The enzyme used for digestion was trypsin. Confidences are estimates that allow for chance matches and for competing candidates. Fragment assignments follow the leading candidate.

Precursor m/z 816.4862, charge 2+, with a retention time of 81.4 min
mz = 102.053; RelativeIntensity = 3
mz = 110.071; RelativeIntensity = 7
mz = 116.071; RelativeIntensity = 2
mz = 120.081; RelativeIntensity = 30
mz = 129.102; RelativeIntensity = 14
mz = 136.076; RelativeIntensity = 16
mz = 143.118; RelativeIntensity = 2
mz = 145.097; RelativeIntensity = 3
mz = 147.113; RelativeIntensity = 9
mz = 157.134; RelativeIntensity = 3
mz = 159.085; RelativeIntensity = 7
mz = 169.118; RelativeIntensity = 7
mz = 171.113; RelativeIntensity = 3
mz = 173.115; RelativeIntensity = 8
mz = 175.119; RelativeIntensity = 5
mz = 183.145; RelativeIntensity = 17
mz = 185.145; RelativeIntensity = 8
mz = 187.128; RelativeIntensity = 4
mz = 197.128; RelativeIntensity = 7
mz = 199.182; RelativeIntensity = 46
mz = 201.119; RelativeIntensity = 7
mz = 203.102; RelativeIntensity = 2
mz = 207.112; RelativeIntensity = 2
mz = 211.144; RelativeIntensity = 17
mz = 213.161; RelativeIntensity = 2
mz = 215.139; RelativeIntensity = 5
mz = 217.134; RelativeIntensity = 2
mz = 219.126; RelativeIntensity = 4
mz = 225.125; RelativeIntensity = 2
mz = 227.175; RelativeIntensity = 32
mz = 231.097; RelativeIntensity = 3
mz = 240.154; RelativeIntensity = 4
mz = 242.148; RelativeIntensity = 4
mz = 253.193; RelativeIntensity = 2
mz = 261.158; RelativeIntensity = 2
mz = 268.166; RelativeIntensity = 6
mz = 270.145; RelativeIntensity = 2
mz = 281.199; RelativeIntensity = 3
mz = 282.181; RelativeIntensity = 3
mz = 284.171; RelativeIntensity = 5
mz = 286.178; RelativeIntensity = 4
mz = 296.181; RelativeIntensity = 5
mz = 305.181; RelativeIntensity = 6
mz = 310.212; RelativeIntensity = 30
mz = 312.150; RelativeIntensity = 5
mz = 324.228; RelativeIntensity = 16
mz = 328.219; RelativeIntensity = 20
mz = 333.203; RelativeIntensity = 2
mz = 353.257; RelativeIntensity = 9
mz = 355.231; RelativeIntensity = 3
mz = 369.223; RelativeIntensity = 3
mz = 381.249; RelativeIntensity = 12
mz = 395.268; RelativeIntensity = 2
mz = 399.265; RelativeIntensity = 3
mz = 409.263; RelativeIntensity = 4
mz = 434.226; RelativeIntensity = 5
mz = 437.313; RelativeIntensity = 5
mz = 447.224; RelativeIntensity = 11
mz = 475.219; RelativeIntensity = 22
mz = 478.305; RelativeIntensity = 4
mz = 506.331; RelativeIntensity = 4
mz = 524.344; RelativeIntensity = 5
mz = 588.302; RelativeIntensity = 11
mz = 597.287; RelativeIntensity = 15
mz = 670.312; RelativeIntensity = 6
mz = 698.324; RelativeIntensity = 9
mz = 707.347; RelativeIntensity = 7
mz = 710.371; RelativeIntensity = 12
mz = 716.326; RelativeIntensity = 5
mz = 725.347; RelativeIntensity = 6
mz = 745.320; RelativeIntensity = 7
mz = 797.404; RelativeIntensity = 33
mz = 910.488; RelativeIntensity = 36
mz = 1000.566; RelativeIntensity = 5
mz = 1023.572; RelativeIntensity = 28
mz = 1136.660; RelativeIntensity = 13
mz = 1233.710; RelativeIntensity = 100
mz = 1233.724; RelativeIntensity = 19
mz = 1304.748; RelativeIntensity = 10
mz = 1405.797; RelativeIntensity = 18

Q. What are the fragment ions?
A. [(147.113, "y1+"), (305.181, "y3+"), (434.226, "y4+"), (597.287, "y5+"), (710.371, "y6+"), (797.404, "y7+"), (910.488, "y8+"), (1023.572, "y9+"), (1136.660, "y10+"), (1233.710, "y11+"), (1304.748, "y12+"), (1405.797, "y13+"), (227.175, "b2+"), (328.219, "b3+"), (129.102, "y1-H2O+"), (310.212, "b3-H2O+"), (381.249, "b4-H2O+"), (478.305, "b5-H2O+"), (199.182, "a2+"), (197.128, "internal LT-H2O"), (211.144, "internal PL"), (215.139, "internal LT"), (268.166, "internal LTA-H2O"), (270.145, "internal TAP"), (282.181, "internal APL"), (286.178, "internal LTA"), (324.228, "internal PLL"), (395.268, "internal APLL"), (437.313, "internal PLLL"), (524.344, "internal PLLLS"), (102.053, "E immonium"), (136.076, "Y immonium")]

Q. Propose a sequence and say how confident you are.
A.
1) LLTAPLLLSLYEASK (almost certain)

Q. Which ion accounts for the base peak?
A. The ion at m/z 1233.710 is y11+, corresponding to the last 11 residues (PLLLSLYEASK), charge 1+.